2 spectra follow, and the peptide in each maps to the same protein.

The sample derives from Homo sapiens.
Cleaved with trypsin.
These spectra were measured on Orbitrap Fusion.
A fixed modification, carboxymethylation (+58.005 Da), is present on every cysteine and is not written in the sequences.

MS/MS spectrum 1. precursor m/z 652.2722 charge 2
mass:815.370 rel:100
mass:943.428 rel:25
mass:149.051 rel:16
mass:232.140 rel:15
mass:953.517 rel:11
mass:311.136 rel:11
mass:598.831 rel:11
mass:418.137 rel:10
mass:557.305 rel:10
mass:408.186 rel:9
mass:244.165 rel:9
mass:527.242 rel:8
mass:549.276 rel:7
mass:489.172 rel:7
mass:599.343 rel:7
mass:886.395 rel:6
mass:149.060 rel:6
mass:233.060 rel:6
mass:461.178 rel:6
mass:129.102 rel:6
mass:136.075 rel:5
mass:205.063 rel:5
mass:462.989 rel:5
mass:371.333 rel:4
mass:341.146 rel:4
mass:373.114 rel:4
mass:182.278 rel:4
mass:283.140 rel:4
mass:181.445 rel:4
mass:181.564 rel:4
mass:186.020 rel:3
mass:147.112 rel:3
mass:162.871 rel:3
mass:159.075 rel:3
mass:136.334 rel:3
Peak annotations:
232.140  y2
557.305  y5
815.370  y7
408.186  y7^2
886.395  y8
943.428  y9
233.060  b2
418.137  b4
489.172  b5
527.242  y10-H2O^2
205.063  a2
461.178  a5
Best candidate: ACQGAPCPIDGR (confidence 99%)

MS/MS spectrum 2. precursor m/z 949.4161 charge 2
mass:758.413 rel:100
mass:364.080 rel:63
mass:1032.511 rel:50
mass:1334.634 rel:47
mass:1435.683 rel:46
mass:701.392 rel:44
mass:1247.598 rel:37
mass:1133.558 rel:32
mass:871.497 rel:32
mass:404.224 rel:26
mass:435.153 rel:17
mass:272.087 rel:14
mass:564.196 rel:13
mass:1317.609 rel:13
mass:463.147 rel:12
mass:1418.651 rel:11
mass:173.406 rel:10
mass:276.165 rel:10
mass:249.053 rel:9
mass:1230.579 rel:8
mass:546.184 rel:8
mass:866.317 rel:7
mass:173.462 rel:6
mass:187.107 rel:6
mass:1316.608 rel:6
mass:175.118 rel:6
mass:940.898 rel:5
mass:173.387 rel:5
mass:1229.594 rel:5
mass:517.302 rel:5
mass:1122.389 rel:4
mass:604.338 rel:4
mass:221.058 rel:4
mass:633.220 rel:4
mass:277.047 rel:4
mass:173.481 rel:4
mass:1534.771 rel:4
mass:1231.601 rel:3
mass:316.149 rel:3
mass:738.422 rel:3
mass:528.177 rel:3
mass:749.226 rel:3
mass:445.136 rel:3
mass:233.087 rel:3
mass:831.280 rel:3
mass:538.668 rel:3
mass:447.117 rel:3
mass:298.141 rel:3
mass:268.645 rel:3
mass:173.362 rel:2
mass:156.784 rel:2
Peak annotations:
175.118  y1
276.165  y2
404.224  y3
604.338  y5
701.392  y6
758.413  y7
871.497  y8
1032.511  y9
1133.558  y10
1247.598  y11
1334.634  y12
1435.683  y13
249.053  b2
364.080  b3
463.147  b4
564.196  b5
866.317  b8
1229.594  y11-H2O
1230.579  y11-NH3
1317.609  y12-NH3
1418.651  y13-NH3
445.136  b4-H2O
546.184  b5-H2O
633.220  b6-H2O
221.058  a2
435.153  a4
940.898  precursor-NH3^2
277.047  int. CD
298.141  int. DVT-H2O
316.149  int. DVT
Best candidate: SCDVTSNTCLGPSIQTR (confidence 99%)

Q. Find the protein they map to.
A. Thrombospondin-2 (THBS2, P35442).

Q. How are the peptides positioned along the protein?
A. SCDVTSNTCLGPSIQTR (407-423), ACQGAPCPIDGR (485-496).

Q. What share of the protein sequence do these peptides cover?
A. 29 of 1172 residues, which is 2%.